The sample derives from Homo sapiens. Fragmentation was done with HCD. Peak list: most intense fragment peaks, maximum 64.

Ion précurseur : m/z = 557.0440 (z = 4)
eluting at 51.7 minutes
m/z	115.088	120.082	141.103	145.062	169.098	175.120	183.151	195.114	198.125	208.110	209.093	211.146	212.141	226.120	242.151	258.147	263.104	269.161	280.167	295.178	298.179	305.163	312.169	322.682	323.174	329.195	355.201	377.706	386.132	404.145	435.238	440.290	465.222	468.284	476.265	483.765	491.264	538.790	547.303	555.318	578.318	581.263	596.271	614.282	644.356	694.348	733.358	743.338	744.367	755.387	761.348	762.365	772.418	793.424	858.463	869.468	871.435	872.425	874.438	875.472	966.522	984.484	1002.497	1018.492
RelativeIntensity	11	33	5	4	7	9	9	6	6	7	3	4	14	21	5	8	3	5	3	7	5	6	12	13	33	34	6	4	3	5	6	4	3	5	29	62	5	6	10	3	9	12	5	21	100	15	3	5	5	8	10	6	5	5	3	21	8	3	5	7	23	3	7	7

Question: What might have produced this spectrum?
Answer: SGLPLSGGSDFLQPPQPAFPGR
Est. probability: 99%

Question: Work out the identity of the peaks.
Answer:
y1: 175.120
y3: 329.195
y4: 476.265
y5: 547.303
y6: 644.356
y6^2: 322.682
y7: 772.418
y8: 869.468
y8^2: 435.238
y9: 966.522
y9^2: 483.765
b2: 145.062
b3: 258.147
b4: 355.201
b5: 468.284
b6: 555.318
b11: 1018.492
y3-17: 312.169
y7-17: 755.387
a5: 440.290
internal PA-28: 141.103
internal PA: 169.098
internal LP-28: 183.151
internal PP: 195.114
internal QP-28: 198.125
internal LP: 211.146
internal QP: 226.120
internal LQ: 242.151
internal DF: 263.104
internal PLS-18: 280.167
internal PLS: 298.179
internal QPP: 323.174
internal PPQPA: 491.264
immonium F: 120.082
Probably mixed in: NVNHLPSLVLSDTMK (3+, m/z 556.64): b4 465.222, y5 581.263, y6 694.348, y7 793.424